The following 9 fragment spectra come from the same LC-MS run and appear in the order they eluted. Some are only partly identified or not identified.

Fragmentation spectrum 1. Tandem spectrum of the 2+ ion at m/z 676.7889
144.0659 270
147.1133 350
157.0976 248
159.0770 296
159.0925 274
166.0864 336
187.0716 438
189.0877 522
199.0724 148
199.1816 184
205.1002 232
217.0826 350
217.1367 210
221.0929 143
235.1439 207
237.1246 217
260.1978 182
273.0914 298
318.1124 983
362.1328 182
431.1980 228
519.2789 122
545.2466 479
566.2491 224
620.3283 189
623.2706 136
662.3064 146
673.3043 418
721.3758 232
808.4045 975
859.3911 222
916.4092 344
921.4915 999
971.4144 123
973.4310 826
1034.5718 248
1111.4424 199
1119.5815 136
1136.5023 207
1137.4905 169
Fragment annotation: none made
Proposed peptides: unidentified

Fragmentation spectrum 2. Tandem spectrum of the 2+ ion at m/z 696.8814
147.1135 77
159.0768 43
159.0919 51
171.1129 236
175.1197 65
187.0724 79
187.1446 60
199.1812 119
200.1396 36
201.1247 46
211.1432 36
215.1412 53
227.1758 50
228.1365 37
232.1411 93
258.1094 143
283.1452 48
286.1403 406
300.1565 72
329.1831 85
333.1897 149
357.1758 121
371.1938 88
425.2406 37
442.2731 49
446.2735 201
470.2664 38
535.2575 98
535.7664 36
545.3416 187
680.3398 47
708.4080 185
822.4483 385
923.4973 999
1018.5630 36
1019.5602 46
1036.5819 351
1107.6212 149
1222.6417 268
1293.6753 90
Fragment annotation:
mz,ion
147.1135,y1
159.0768,a2
171.1129,internal-GI
187.0724,b2
187.1446,internal-LT-CO
199.1812,internal-IL-CO
215.1412,internal-LT
227.1758,internal-IL
228.1365,internal-GGI
329.1831,a4
357.1758,b4
470.2664,b5
822.4483,y7
923.4973,y8
1018.5630,y9-H2O
1019.5602,y9-NH3
1036.5819,y9
Proposed peptides: {"EGGILTDSFGRIK": "80%"}

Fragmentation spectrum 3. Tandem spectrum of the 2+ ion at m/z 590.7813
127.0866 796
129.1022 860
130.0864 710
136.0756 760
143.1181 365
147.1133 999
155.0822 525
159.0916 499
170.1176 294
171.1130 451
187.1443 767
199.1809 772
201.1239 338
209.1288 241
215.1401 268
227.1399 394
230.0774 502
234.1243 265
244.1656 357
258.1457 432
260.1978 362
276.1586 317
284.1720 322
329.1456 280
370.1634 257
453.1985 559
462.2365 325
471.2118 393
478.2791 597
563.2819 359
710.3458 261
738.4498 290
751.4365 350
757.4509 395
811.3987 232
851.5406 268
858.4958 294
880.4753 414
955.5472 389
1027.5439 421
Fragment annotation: none made
Proposed peptides: not identified

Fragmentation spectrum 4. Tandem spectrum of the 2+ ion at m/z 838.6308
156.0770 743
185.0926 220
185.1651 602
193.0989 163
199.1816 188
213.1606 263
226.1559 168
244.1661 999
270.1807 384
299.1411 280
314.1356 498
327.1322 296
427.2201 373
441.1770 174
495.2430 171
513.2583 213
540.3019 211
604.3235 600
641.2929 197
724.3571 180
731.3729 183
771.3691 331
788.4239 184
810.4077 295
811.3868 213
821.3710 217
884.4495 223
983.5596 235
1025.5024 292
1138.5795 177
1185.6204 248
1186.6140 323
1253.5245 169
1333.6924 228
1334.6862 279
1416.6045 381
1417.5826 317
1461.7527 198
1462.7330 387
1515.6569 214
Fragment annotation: none made
Proposed peptides: unidentified

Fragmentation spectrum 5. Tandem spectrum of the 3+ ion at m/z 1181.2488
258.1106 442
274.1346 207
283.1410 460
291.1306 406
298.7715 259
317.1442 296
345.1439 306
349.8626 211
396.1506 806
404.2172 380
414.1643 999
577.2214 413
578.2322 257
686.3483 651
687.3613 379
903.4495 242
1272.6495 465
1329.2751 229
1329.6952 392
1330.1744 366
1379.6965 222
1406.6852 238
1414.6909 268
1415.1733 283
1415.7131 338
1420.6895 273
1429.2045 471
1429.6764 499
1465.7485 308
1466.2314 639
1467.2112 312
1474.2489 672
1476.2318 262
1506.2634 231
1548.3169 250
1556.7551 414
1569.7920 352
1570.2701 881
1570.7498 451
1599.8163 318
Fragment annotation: none made
Proposed peptides: none found

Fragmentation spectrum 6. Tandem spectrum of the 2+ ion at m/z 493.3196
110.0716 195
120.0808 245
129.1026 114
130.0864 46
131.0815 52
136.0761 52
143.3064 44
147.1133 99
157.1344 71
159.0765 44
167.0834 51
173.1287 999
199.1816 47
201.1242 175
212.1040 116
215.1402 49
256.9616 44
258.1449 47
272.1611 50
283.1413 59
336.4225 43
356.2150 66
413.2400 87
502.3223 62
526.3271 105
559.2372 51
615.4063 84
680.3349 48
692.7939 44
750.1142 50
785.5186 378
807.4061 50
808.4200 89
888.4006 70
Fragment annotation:
mz,ion
129.1026,y1-H2O
130.0864,y1-NH3
147.1133,y1
173.1287,a2
201.1242,b2
258.1449,b3
413.2400,internal-GLIE
502.3223,y4
615.4063,y5
785.5186,y7
Proposed peptides: {"SLGLIELLK": "85%"}
Molecular formula: C46H84N10O13; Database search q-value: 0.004

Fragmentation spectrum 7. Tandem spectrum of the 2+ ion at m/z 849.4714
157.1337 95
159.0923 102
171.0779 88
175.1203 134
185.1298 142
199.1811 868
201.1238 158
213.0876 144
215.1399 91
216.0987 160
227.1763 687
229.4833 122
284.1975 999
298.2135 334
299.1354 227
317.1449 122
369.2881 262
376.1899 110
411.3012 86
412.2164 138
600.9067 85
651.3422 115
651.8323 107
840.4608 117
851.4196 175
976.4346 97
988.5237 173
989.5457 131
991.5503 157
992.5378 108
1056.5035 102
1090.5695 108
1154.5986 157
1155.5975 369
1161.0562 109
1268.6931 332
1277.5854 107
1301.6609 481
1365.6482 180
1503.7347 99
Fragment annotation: none made
Proposed peptides: not identified

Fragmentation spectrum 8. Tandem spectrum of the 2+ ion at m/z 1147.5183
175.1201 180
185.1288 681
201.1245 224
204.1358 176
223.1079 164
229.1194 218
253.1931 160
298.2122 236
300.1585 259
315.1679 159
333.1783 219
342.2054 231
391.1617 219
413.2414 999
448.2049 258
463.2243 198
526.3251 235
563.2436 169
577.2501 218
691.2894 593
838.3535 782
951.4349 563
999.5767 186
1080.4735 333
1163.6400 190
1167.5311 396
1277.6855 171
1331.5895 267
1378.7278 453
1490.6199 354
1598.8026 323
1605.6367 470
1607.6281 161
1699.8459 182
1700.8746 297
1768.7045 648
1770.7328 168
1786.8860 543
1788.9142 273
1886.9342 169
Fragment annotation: none made
Proposed peptides: unknown

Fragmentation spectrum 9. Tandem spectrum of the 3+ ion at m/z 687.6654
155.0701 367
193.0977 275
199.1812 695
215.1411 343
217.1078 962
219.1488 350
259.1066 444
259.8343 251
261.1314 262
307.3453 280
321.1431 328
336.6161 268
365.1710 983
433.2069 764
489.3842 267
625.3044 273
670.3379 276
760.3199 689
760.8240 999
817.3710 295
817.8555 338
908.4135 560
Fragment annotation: none made
Proposed peptides: no confident match

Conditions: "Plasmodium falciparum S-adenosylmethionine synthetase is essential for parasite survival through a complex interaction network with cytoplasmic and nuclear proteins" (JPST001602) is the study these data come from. Sample details: organism: Plasmodium falciparum; strain: NF54; extract: streptavidin pull-down of biotinylated proteins; method: nanoLC-MS/MS Orbitrap Exploris 480 DDA positive mode. The enzyme used for digestion was trypsin. Fragmentation was carried out by HCD.